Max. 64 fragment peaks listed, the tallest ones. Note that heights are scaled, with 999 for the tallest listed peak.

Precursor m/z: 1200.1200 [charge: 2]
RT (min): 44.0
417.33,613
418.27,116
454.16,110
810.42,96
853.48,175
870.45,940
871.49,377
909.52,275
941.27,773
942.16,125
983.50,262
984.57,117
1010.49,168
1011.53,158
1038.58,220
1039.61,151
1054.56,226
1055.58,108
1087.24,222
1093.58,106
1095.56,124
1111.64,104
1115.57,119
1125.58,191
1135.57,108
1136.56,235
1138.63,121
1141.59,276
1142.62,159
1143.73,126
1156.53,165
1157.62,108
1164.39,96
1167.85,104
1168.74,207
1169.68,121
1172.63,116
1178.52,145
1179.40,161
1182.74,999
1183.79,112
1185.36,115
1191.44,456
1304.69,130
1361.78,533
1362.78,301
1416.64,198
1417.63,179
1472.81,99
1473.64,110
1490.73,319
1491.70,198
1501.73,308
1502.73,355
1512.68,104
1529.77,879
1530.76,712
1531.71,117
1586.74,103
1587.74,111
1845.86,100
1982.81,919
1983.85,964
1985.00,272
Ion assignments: 417.33 y3 +IER | 870.45 y7 | 983.50 y8 +L | 1054.56 y9 +A | 1141.59 y10 +S | 1304.69 y11 +Y | 1361.78 y12 +G | 1490.73 y13 +E | 941.27 y16++ +YAR | 1087.24 y18++ +YE | 909.52 b7 | 1038.58 b8 +E | 1095.56 b9 +G | 1416.64 b12 +YSA | 1529.77 b13 +L | 853.48 y7-NH3 | 1472.81 y13-H2O | 1473.64 y13-NH3 | 1512.68 b13-NH3 | 1010.49 a8 | 1191.44 parent-H2O++ | 418.27 y3 M+1 | 871.49 y7 M+1 | 984.57 y8 M+1 | 1039.61 b8 M+1 | 1055.58 y9 M+1 | 1142.62 y10 M+1 | 1362.78 y12 M+1 | 1417.63 b12 M+1 | 1491.70 y13 M+1 | 1530.76 b13 M+1
Candidate: LLYEYAREGYSALPQLDIER
Confidence in the match: very strong
Precursor mass error: +3.6 ppm
Precursor neutral mass: 2398.225 Da
Cleavage: one end was not made by the enzyme
Order taken from the database: Y3-E4, Y5-R7, P14-D17, I18-R20

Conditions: Sample conditions: run type: standard; material: synthetic tryptic peptide pool. Spectra were acquired by CID fragmentation; the instrument was Orbitrap Fusion ETD. MS2 resolution: low (0.5 m/z tolerance). Material: synthetic peptides.